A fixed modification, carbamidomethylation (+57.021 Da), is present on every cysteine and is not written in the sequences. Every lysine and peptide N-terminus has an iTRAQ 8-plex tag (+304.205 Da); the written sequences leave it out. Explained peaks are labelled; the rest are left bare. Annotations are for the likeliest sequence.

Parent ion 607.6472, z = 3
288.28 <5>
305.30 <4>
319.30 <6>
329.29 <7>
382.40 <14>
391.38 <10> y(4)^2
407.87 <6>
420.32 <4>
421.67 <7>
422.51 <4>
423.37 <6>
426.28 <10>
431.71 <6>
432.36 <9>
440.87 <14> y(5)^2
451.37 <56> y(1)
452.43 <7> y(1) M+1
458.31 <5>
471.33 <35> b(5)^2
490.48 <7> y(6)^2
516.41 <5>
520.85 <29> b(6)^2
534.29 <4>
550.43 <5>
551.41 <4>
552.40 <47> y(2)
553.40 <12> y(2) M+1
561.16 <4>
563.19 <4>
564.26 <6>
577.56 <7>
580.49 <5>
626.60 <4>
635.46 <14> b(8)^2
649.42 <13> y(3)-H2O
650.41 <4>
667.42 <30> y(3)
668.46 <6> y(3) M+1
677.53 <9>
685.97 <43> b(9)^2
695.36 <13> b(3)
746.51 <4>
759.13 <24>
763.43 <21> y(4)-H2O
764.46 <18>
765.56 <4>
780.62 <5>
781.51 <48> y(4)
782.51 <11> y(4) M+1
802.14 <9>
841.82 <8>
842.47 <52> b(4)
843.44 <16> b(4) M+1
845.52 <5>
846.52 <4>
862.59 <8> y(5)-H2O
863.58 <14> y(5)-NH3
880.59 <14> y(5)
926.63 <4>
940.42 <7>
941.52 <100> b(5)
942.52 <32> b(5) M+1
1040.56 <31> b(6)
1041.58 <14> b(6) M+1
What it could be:
- CDDFVVNDTK [0.99]
Mods: only the fixed ones
Monoisotopic mass: 1819.9236 Da
Mass error: -2.1 ppm
Explained intensity: 74%
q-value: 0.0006
Stretches of unproven order: C1-D3

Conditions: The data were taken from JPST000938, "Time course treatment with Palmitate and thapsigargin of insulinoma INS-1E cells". This one is from Rattus rattus. Sample conditions: material: INS-1E insulinoma cells; strain: INS-1E. The enzyme used for digestion was trypsin. Which instrument and fragmentation? LTQ Orbitrap Velos and CID. Fragment masses are of low resolution, good to about 0.5 m/z.